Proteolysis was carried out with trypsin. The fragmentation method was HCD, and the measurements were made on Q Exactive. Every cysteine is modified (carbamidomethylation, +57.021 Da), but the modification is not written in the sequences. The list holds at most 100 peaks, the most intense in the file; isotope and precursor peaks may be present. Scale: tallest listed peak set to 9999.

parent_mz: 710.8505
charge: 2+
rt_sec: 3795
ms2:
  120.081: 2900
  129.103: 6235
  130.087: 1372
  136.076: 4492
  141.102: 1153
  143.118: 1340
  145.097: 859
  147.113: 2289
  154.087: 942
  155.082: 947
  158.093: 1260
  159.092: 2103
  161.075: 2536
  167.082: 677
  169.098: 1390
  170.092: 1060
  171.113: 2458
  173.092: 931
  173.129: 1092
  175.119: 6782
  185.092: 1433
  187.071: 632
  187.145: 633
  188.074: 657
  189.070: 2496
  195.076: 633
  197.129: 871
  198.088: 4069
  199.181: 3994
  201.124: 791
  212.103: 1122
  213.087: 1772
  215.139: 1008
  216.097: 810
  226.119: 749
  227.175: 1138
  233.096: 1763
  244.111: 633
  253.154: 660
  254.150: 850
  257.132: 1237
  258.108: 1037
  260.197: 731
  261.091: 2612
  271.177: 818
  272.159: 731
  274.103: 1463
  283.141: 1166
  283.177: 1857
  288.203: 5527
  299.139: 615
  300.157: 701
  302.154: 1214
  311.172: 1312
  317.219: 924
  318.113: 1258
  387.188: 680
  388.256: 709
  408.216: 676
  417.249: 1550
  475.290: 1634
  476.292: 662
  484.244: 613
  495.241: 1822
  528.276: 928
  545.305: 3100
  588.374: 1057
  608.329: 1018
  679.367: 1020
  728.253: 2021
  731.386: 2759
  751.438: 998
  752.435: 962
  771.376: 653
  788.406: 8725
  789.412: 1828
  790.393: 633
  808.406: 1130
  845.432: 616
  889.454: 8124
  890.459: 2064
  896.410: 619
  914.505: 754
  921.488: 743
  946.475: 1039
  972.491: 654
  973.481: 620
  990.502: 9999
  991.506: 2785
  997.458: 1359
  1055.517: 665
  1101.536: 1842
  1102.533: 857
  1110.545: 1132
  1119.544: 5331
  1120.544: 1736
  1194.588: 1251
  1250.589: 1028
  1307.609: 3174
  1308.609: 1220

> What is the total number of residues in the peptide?
The peptide has 12 residues.

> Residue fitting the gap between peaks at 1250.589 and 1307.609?
A difference of 57.020 is observed; it matches glycine (G), residue mass 57.021.

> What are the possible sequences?
LGMETTGWQEIR - very high, 99%

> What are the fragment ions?
y1 175.119, y2 288.203, y3 417.249, y4 545.305, y5 731.386, y6 788.406, y7 889.454, y8 990.502, y9 1119.544, y10 1250.589, y11 1307.609, b2 171.113, b3 302.154, y1-NH3 158.093, y2-NH3 271.177, y4-NH3 528.276, y6-NH3 771.376, y8-H2O 972.491, y8-NH3 973.481, y9-H2O 1101.536, a2 143.118, internal-GM-CO 161.075, internal-GM 189.070, internal-ME-CO 233.096, internal-GW 244.111, internal-QE 258.108, internal-ME 261.091, internal-GME 318.113, immonium W 159.092, y6 13C 789.412, y7 13C 890.459, y8 13C 991.506, y9-H2O 13C 1102.533, y9 13C 1120.544, y11 13C 1308.609
Another precursor seems to contribute: TKDDSGQTVGGPAYYISAGLK (3+, m/z 710.03): y1 147.113, y2 260.197, y3 317.219, y4 388.256, y5 475.290, y6 588.374, y7 751.438, y8 914.505